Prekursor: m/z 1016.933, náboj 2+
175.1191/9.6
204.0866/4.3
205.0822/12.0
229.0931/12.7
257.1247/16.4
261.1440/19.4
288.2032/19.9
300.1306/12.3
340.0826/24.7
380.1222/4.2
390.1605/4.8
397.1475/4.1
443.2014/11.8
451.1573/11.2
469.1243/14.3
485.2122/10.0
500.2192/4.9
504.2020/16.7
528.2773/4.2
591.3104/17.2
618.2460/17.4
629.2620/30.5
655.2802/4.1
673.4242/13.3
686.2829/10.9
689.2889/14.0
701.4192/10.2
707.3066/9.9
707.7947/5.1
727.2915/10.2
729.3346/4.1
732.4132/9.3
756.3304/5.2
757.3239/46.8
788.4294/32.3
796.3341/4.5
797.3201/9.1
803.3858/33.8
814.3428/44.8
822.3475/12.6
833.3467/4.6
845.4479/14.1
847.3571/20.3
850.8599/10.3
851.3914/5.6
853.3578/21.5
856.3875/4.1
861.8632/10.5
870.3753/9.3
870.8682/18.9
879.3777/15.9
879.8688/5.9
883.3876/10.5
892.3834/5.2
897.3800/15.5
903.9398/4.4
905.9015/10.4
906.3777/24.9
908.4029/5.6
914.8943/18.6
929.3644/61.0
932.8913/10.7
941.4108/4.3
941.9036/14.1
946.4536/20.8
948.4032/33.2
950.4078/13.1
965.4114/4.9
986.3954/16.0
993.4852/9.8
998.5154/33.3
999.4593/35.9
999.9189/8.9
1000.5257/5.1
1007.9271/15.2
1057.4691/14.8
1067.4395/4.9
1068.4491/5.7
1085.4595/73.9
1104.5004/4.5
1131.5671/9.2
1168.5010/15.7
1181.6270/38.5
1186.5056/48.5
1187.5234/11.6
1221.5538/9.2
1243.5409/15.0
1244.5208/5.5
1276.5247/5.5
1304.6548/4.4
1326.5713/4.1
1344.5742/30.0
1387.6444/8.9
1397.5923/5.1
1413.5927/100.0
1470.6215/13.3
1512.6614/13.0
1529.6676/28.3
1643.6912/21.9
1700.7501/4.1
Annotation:
y2 205.0822
internal NN 229.0931
internal GGAA 257.1247
internal ANN 300.1306
y5 390.1605
b4 443.2014
b5 500.2192
y6 504.2020
y7 618.2460
b6 629.2620
b7 686.2829
y8 689.2889
b17-18^2 756.3304
b8 757.3239
b9-18 796.3341
b9-17 797.3201
b9 814.3428
b18^2 822.3475
y10 847.3571
b19^2 850.8599
b20-18^2 870.3753
b20-17^2 870.8682
b20^2 879.3777
b21-18^2 905.9015
b21-17^2 906.3777
b21^2 914.8943
b10 929.3644
b22-18^2 941.4108
b22-17^2 941.9036
y11 948.4032
b22^2 950.4078
b11 986.3954
parent-18^2 1007.9271
a12 1057.4691
b12-18 1067.4395
b12-17 1068.4491
b12 1085.4595
y13 1104.5004
b13-18 1168.5010
b13 1186.5056
b14 1243.5409
y15 1276.5247
b15-18 1326.5713
b15 1344.5742
b16-18 1397.5923
b17 1529.6676
b18 1643.6912
b19 1700.7501
Sequence: NDGRGEGAGN[+0.9840]GVTGTANNGGAAD [0.99]
Molecular formula: C76H121N29O37; Theoretical neutral mass: 2031.8478 Da; Explained intensity: 54%; Cleavages seen: 19 of 22

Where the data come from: The sample: organism: Synechococcus; treatment: cyanophage infection. Cleaved with trypsin. Instrument and fragmentation method: Q Exactive, HCD.